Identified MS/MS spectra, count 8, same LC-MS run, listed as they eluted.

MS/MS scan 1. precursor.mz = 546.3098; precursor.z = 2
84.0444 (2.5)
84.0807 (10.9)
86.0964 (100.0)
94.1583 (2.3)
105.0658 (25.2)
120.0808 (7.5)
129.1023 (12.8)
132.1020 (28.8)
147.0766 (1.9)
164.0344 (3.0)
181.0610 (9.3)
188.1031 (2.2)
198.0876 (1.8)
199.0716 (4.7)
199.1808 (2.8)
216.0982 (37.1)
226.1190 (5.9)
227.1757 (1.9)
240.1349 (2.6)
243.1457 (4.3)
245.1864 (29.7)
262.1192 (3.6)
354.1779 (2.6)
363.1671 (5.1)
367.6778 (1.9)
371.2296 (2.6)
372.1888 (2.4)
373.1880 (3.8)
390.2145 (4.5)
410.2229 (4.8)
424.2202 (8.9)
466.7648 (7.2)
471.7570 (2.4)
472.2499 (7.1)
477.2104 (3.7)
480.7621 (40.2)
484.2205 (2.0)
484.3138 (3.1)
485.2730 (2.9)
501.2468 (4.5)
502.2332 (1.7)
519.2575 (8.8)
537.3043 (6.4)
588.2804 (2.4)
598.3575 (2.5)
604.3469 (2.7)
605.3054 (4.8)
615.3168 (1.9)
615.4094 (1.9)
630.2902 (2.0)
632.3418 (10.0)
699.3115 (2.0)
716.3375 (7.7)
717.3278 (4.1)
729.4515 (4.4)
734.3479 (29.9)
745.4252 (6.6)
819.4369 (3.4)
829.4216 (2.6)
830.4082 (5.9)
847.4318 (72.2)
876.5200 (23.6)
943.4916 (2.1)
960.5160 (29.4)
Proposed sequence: SQFNKEILL
Estimated confidence: 99%
PTMs: none
Molecular formula: C50H82N12O15
Matched peaks: 132.1020 (y1), 245.1864 (y2), 615.4094 (y5), 729.4515 (y6), 876.5200 (y7), 216.0982 (b2), 363.1671 (b3), 477.2104 (b4), 605.3054 (b5), 734.3479 (b6), 367.6778 (b6++), 847.4318 (b7), 424.2202 (b7++), 960.5160 (b8), 480.7621 (b8++), 227.1757 (y2-H2O), 198.0876 (b2-H2O), 199.0716 (b2-NH3), 588.2804 (b5-NH3), 716.3375 (b6-H2O), 717.3278 (b6-NH3), 829.4216 (b7-H2O), 830.4082 (b7-NH3), 943.4916 (b8-NH3), 471.7570 (b8-H2O++), 472.2499 (b8-NH3++), 188.1031 (a2), 819.4369 (a7), 537.3043 (prec-H2O++), 243.1457 (internal NK), 262.1192 (internal FN), 354.1779 (internal NKE-H2O), 371.2296 (internal KEI), 372.1888 (internal NKE), 390.2145 (internal FNK), 484.3138 (internal KEIL), 485.2730 (internal NKEI), 519.2575 (internal FNKE), 84.0444 (immonium E-H2O), 84.0807 (immonium K-NH3), 86.0964 (immonium L/I), 120.0808 (immonium F)

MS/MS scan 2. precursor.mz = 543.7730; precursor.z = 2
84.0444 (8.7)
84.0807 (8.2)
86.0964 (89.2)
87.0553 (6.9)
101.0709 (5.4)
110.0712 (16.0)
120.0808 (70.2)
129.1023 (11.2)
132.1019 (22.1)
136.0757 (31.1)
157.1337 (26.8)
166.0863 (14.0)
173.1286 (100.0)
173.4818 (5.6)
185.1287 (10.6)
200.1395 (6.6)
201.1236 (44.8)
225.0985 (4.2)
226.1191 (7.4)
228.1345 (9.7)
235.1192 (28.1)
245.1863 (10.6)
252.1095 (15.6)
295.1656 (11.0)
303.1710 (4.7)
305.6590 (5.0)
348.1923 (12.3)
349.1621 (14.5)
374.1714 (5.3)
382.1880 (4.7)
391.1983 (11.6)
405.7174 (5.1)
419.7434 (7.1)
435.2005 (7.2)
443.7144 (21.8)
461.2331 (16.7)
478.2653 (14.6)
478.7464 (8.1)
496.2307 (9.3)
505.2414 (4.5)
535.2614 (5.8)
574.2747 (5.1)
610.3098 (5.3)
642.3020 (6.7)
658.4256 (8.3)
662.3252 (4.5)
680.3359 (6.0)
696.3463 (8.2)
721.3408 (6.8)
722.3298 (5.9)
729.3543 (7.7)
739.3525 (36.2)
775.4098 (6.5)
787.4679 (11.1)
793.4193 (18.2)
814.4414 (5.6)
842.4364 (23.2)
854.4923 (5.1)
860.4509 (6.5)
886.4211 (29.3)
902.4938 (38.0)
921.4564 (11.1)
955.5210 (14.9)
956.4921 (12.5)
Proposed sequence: SLFPHNPQF
Estimated confidence: 99%
PTMs: none
Molecular formula: C52H71N13O13
Matched peaks: 166.0863 (y1), 391.1983 (y3), 505.2414 (y4), 642.3020 (y5), 739.3525 (y6), 886.4211 (y7), 443.7144 (y7++), 201.1236 (b2), 348.1923 (b3), 696.3463 (b6), 921.4564 (b8), 461.2331 (b8++), 374.1714 (y3-NH3), 722.3298 (y6-NH3), 435.2005 (y7-NH3++), 173.1286 (a2), 535.2614 (prec-NH3++), 226.1191 (internal PQ), 235.1192 (internal PH), 252.1095 (internal HN), 349.1621 (internal PHN), 382.1880 (internal FPH), 496.2307 (internal FPHN), 574.2747 (internal PHNPQ), 84.0444 (immonium Q-NH3), 86.0964 (immonium L/I), 87.0553 (immonium N), 101.0709 (immonium Q), 110.0712 (immonium H), 120.0808 (immonium F)
Likely interfering peptide: ALDEGRSILL (2+), giving 132.1019 (y1), 185.1287 (b2), 245.1863 (y2), 658.4256 (y6), 729.3543 (b7), 787.4679 (y7), 842.4364 (b8), 902.4938 (y8), 955.5210 (b9)

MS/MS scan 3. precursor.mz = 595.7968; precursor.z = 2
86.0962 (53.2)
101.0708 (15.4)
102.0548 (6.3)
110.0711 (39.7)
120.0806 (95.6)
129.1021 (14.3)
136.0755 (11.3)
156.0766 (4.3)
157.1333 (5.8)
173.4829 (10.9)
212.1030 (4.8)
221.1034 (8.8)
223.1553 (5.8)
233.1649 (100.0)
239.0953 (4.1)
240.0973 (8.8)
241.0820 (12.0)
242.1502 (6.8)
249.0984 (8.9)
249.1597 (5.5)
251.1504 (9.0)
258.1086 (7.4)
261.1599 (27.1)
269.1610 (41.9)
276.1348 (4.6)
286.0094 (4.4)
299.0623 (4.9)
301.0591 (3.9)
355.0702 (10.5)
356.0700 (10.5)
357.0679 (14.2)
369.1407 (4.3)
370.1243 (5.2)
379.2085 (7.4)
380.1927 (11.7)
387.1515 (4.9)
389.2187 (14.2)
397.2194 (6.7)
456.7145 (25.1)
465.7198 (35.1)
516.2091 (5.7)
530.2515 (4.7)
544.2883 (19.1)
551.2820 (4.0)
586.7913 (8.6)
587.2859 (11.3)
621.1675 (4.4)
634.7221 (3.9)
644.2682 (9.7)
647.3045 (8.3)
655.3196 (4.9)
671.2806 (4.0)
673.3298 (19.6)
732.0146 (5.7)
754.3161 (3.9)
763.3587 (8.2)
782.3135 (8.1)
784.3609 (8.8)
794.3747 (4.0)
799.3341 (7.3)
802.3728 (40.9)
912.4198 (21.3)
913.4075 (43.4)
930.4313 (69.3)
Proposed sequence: FIQEEFQHL
Estimated confidence: 99%
PTMs: none
Molecular formula: C56H79N13O16
Matched peaks: 269.1610 (y2), 397.2194 (y3), 544.2883 (y4), 673.3298 (y5), 802.3728 (y6), 930.4313 (y7), 465.7198 (y7++), 261.1599 (b2), 389.2187 (b3), 647.3045 (b5), 794.3747 (b6), 530.2515 (b8++), 251.1504 (y2-H2O), 379.2085 (y3-H2O), 380.1927 (y3-NH3), 655.3196 (y5-H2O), 784.3609 (y6-H2O), 912.4198 (y7-H2O), 913.4075 (y7-NH3), 456.7145 (y7-H2O++), 233.1649 (a2), 586.7913 (prec-H2O++), 587.2859 (prec-NH3++), 240.0973 (internal QE-H2O), 242.1502 (internal IQ), 258.1086 (internal QE), 276.1348 (internal FQ), 369.1407 (internal QEE-H2O), 387.1515 (internal QEE), 86.0962 (immonium L/I), 101.0708 (immonium Q), 102.0548 (immonium E), 110.0711 (immonium H), 120.0806 (immonium F)

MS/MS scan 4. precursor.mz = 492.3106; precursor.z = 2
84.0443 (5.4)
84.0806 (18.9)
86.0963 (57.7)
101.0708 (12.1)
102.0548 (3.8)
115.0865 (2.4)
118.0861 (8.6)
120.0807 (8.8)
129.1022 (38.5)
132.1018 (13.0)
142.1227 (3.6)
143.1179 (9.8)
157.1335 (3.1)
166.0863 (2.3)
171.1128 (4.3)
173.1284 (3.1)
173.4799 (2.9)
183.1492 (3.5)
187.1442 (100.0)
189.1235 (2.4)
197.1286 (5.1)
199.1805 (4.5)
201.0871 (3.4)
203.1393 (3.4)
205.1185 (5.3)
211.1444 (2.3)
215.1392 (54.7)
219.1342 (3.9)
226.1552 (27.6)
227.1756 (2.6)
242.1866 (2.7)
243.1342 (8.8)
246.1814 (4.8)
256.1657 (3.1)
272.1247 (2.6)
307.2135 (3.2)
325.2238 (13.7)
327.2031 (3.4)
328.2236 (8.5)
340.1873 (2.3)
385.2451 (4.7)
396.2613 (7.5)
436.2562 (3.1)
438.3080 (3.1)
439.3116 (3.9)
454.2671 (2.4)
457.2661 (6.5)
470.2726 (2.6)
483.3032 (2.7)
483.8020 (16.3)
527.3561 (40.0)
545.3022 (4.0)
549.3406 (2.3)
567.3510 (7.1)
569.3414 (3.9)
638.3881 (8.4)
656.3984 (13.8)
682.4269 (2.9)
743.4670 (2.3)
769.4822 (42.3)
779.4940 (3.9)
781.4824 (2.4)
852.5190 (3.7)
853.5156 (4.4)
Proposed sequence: TLLEPKVAL
Estimated confidence: 99%
PTMs: none
Molecular formula: C46H82N10O13
Matched peaks: 132.1018 (y1), 203.1393 (y2), 527.3561 (y5), 656.3984 (y6), 769.4822 (y7), 385.2451 (y7++), 215.1392 (b2), 328.2236 (b3), 457.2661 (b4), 781.4824 (b7), 852.5190 (b8), 638.3881 (y6-H2O), 197.1286 (b2-H2O), 187.1442 (a2), 483.3032 (prec-H2O++), 483.8020 (prec-NH3++), 143.1179 (internal VA-CO), 171.1128 (internal VA), 199.1805 (internal LL-CO), 226.1552 (internal PK), 227.1756 (internal LL), 243.1342 (internal LE), 325.2238 (internal PKV), 340.1873 (internal LEP), 396.2613 (internal PKVA), 454.2671 (internal EPKV), 84.0443 (immonium E-H2O), 84.0806 (immonium K-NH3), 86.0963 (immonium L/I), 102.0548 (immonium E)

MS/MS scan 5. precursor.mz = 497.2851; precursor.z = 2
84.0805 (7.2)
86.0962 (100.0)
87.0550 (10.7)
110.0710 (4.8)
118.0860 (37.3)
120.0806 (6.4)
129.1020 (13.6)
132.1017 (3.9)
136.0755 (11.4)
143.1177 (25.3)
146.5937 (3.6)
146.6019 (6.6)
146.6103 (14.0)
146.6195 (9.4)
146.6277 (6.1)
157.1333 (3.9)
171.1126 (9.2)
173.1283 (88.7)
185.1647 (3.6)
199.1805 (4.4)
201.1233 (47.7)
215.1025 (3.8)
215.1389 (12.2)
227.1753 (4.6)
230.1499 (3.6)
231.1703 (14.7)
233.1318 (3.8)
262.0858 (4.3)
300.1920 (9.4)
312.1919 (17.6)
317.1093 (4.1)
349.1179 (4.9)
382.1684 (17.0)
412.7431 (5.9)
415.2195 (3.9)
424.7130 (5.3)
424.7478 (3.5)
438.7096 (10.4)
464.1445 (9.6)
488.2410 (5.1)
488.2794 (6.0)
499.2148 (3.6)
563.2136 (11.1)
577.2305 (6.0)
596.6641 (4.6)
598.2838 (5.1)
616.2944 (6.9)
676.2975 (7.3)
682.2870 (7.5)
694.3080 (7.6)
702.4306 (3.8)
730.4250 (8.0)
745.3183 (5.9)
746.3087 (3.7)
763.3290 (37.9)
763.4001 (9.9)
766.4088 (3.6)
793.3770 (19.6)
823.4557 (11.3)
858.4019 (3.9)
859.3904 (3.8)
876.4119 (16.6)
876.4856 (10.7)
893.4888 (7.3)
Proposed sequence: GLDTTKFIV
Estimated confidence: 98%
PTMs: none
Molecular formula: C46H76N10O14
Matched peaks: 118.0860 (y1), 231.1703 (y2), 823.4557 (y7), 171.1126 (b2), 488.2410 (b5), 763.4001 (b7), 876.4856 (b8), 143.1177 (a2), 488.2794 (prec-H2O++), 84.0805 (immonium K-NH3), 86.0962 (immonium L/I), 120.0806 (immonium F)
Likely interfering peptide: SLVDSNM(+15.99)LV (2+), giving 201.1233 (b2), 300.1920 (b3), 415.2195 (b4), 616.2944 (b6), 694.3080 (y6), 763.3290 (b7), 793.3770 (y7), 876.4119 (b8)

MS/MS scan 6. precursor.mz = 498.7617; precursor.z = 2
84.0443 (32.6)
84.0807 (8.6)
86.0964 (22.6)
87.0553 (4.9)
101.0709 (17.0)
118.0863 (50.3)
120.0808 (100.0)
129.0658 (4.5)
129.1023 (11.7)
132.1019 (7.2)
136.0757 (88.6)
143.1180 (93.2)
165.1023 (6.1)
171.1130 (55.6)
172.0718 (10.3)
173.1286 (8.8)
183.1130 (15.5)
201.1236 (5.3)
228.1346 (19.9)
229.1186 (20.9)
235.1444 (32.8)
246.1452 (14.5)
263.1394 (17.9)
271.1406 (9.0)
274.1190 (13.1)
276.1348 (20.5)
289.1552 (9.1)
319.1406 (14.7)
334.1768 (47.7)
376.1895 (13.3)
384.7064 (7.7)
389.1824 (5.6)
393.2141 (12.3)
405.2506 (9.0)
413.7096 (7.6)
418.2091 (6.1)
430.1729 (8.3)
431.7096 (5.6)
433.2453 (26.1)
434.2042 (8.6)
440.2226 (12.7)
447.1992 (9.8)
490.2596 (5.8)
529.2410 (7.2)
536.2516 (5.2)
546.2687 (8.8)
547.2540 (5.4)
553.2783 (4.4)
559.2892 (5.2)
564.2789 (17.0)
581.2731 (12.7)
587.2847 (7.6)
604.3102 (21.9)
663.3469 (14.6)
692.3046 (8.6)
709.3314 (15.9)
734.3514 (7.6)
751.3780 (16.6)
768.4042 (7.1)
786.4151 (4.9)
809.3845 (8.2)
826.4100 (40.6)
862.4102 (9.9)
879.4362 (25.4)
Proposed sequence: AVYVGNFQV
Estimated confidence: 99%
PTMs: none
Molecular formula: C47H69N11O13
Matched peaks: 118.0863 (y1), 246.1452 (y2), 393.2141 (y3), 564.2789 (y5), 663.3469 (y6), 826.4100 (y7), 171.1130 (b2), 334.1768 (b3), 433.2453 (b4), 604.3102 (b6), 751.3780 (b7), 879.4362 (b8), 228.1346 (y2-H2O), 229.1186 (y2-NH3), 376.1895 (y3-NH3), 547.2540 (y5-NH3), 809.3845 (y7-NH3), 587.2847 (b6-NH3), 734.3514 (b7-NH3), 862.4102 (b8-NH3), 143.1180 (a2), 405.2506 (a4), 172.0718 (internal GN), 235.1444 (internal VY-CO), 263.1394 (internal VY), 271.1406 (internal VGN), 276.1348 (internal FQ), 319.1406 (internal GNF), 418.2091 (internal VGNF), 434.2042 (internal YVGN), 447.1992 (internal GNFQ), 84.0443 (immonium Q-NH3), 87.0553 (immonium N), 101.0709 (immonium Q), 120.0808 (immonium F), 136.0757 (immonium Y)

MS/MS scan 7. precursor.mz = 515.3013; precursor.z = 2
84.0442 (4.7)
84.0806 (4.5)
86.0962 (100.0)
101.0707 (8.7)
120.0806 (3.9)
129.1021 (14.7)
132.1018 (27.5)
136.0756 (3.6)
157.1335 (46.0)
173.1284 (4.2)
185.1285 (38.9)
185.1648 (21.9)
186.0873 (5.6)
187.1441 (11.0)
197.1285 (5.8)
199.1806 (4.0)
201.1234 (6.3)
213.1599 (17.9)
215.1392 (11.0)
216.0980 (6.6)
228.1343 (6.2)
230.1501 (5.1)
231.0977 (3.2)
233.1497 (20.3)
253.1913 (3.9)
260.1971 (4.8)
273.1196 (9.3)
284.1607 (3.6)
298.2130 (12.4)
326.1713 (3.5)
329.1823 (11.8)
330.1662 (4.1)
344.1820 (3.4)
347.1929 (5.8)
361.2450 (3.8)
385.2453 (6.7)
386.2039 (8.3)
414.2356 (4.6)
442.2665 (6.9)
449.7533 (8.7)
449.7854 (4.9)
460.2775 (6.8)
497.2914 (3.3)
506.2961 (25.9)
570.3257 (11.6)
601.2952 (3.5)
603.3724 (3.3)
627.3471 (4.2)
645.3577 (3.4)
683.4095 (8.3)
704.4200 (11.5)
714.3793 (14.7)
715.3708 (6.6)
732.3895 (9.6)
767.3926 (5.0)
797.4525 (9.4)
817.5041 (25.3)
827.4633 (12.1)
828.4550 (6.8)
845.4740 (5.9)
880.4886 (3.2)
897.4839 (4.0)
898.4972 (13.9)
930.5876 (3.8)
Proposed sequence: ALLSGQLNTL
Estimated confidence: 99%
PTMs: none
Molecular formula: C45H80N12O15
Matched peaks: 132.1018 (y1), 233.1497 (y2), 347.1929 (y3), 460.2775 (y4), 645.3577 (y6), 732.3895 (y7), 845.4740 (y8), 185.1285 (b2), 298.2130 (b3), 385.2453 (b4), 442.2665 (b5), 570.3257 (b6), 683.4095 (b7), 797.4525 (b8), 898.4972 (b9), 215.1392 (y2-H2O), 329.1823 (y3-H2O), 330.1662 (y3-NH3), 627.3471 (y6-H2O), 714.3793 (y7-H2O), 827.4633 (y8-H2O), 828.4550 (y8-NH3), 880.4886 (b9-H2O), 157.1335 (a2), 506.2961 (prec-H2O++), 173.1284 (internal LS-CO), 186.0873 (internal GQ), 201.1234 (internal LS), 216.0980 (internal NT), 228.1343 (internal LN), 273.1196 (internal SGQ), 386.2039 (internal LSGQ), 84.0442 (immonium Q-NH3), 86.0962 (immonium L/I), 101.0707 (immonium Q)
Likely interfering peptide: VLLTELTKL (2+), giving 213.1599 (b2), 260.1971 (y2), 361.2450 (y3), 603.3724 (y5), 704.4200 (y6), 817.5041 (y7), 930.5876 (y8)

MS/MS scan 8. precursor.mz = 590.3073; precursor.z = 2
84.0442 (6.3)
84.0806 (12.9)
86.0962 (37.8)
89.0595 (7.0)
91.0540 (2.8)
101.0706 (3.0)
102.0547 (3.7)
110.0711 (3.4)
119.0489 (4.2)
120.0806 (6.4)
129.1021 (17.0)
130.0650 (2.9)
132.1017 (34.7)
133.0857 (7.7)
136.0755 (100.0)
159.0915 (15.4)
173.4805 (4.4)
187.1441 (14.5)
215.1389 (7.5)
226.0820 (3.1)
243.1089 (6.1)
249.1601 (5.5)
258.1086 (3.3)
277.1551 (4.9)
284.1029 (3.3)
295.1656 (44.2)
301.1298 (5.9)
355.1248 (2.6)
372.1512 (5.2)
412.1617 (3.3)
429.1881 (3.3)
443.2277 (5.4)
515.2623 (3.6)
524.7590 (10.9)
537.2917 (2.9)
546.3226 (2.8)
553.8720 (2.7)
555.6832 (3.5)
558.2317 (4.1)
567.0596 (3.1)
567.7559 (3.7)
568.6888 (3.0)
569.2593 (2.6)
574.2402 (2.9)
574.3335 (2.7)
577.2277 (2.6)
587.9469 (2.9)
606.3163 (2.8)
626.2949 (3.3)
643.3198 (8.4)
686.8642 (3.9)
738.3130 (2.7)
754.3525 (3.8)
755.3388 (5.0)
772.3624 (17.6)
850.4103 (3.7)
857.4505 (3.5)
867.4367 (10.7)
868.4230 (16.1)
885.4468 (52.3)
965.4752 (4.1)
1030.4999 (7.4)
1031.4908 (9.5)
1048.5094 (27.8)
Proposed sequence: TLWNQELYI
Estimated confidence: 99%
PTMs: none
Molecular formula: C56H82N12O16
Matched peaks: 132.1017 (y1), 295.1656 (y2), 537.2917 (y4), 965.4752 (y7), 215.1389 (b2), 515.2623 (b4), 643.3198 (b5), 772.3624 (b6), 885.4468 (b7), 1048.5094 (b8), 277.1551 (y2-H2O), 626.2949 (b5-NH3), 754.3525 (b6-H2O), 755.3388 (b6-NH3), 867.4367 (b7-H2O), 868.4230 (b7-NH3), 1030.4999 (b8-H2O), 1031.4908 (b8-NH3), 187.1441 (a2), 857.4505 (a7), 243.1089 (internal NQ), 258.1086 (internal QE), 301.1298 (internal WN), 372.1512 (internal NQE), 429.1881 (internal WNQ), 558.2317 (internal WNQE), 84.0442 (immonium E-H2O), 86.0962 (immonium L/I), 101.0706 (immonium Q), 102.0547 (immonium E), 136.0755 (immonium Y), 159.0915 (immonium W)

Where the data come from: Derived from Homo sapiens. The sample: run type: fraction series; strain: SK-N-MC expressing HLA-A*02:01; material: cells; health: Ewing sarcoma; treatment: interferon gamma; dose: 100 IU/mL; time: 24 h; extract: HLA class I peptides (bb7.2 immunoprecipitation); fraction: 3. Sample preparation did not include digestion with a protease. The measurements used Orbitrap Fusion as the mass spectrometer and HCD for fragmentation.